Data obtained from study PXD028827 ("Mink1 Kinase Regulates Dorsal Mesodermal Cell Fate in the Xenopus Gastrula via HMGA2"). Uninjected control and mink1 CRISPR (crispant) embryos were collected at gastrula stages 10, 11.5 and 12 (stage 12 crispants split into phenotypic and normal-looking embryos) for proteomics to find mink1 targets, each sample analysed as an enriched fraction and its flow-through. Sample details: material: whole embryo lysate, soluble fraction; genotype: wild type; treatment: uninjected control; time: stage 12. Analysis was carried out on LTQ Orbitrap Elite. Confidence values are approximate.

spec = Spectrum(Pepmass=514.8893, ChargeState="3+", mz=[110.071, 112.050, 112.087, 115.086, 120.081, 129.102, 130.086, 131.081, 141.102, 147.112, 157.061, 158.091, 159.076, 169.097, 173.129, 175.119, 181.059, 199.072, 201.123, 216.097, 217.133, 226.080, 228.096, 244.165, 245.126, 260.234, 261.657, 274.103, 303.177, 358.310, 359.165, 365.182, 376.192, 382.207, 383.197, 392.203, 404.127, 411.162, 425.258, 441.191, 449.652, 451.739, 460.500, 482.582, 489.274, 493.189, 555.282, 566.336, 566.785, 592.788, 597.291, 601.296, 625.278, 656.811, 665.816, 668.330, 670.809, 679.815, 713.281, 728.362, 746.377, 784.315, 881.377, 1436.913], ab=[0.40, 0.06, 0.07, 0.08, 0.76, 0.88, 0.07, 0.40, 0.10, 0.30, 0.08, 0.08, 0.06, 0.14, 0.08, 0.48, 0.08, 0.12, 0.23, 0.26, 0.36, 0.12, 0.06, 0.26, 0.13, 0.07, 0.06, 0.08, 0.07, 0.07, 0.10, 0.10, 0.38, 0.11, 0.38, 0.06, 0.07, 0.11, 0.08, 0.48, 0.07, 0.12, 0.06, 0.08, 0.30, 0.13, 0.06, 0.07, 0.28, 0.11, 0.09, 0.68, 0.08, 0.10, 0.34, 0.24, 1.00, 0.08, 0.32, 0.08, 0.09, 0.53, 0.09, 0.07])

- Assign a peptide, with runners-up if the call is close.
  NES[Phospho]TERQELNSR
Probability: 98%
Alternative assignments: none

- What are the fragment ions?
  - 175.12: y1
- 376.19: y3
- 489.27: y4
- 746.38: y6
- 451.74: y7²⁺
- 566.79: y9²⁺
- 158.09: y1-NH3
- 245.13: y2-NH3
- 359.17: y3-NH3
- 601.30: y5-NH3
- 728.36: y6-H2O
- 365.18: y6-NH3²⁺
- 665.82: y11-H3PO4²⁺
- 226.08: b2-H2O
- 216.10: a2
- 112.09: immonium R-NH3

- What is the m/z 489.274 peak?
  The peak at m/z 489.274 is assigned to y4, which represents the last 4 residues (LNSR), charge 1+.

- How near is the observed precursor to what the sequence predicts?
  Referenced to the computed m/z of 514.8897, the error is -0.7 ppm.

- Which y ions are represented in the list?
  y1, y3, y4, y6, y7 and y9.